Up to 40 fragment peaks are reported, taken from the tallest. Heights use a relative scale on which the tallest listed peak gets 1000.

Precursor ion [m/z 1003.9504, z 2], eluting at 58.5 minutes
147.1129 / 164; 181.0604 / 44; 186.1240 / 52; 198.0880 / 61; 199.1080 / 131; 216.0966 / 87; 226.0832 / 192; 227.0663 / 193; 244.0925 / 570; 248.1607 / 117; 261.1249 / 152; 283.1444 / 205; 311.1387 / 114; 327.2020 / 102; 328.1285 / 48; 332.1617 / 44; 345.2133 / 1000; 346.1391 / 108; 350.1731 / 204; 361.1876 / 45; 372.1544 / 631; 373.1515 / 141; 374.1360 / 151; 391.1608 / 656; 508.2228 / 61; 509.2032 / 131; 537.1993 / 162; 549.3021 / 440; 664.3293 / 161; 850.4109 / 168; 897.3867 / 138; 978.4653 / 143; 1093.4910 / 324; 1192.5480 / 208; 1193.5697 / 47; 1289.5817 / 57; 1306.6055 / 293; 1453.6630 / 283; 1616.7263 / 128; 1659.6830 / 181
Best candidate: QDFYFNVDQWDGFPTK
Conf.: 99%
Modifications: none; Elemental formula: C95H123N21O28; Calculated mass: 2005.8846 Da; Intensity explained: 78%; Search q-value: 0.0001; From protein: Alkaline phosphatase (MXAN_1389, Q1DCH7); Protein positions: 578-593; Taxon: Myxococcus xanthus; Precursor neutral mass: 2005.886 Da; Residues the ladder does not order: Q1-D2, G12-F13
Matched peaks:
- 147.1129: y1
- 199.1080: int. PT
- 216.0966: a2
- 226.0832: b2-H2O
- 227.0663: b2-NH3
- 244.0925: b2
- 248.1607: y2
- 283.1444: int. FY-CO
- 311.1387: int. FY
- 327.2020: y3-H2O
- 345.2133: y3
- 361.1876: int. FNV
- 373.1515: b3-H2O
- 374.1360: b3-NH3
- 391.1608: b3
- 537.1993: b4-NH3
- 549.3021: y5
- 664.3293: y6
- 850.4109: y7
- 897.3867: b7-NH3
- 978.4653: y8
- 1093.4910: y9
- 1192.5480: y10
- 1289.5817: y11-NH3
- 1306.6055: y11
- 1453.6630: y12
- 1616.7263: y13

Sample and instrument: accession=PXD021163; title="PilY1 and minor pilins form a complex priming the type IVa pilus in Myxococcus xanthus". Source organism: Myxococcus xanthus DK 1622. The sample: strain: DK1622 derivative. Protein cleavage by trypsin. Acquisition instrument: Q Exactive.